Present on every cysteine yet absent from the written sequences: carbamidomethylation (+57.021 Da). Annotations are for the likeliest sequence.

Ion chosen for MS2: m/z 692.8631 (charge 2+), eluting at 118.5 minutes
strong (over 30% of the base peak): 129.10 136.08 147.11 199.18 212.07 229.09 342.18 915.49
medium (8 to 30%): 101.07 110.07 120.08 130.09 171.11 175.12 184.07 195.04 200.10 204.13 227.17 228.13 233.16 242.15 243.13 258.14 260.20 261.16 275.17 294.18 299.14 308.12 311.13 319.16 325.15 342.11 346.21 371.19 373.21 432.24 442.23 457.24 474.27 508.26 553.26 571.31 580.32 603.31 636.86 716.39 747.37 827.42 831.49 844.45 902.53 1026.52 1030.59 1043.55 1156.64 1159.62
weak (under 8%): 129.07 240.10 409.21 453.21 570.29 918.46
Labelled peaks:
mz,ion
101.07,imm. Q
129.10,y1-H2O
130.09,y1-NH3
147.11,y1
200.10,QA internal
212.07,b2-NH3
228.13,NL internal
229.09,b2
242.15,LQ internal
243.13,LE internal
258.14,y2-NH3
275.17,y2
325.15,b3-NH3
342.18,b3
346.21,y3
371.19,QLE internal
442.23,AQLE internal
453.21,b4-NH3
457.24,y4-NH3
474.27,y4
603.31,y5
716.39,y6
827.42,y7-NH3
844.45,y7
915.49,y8
1026.52,y9-NH3
1043.55,y9
1156.64,y10
Candidates:
- NNLQAQLEQAQK | high, 99%
Explained intensity: 55% | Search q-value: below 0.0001 | Protein: Ribosome-binding protein 1a (rrbp1a, B8A4D7) | Precursor neutral mass: 1383.712 Da

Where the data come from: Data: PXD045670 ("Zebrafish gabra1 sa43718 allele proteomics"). The sample was prepared from Danio rerio. Sample conditions: material: whole brain homogenate. Digest: trypsin. Instrument of acquisition: Q Exactive.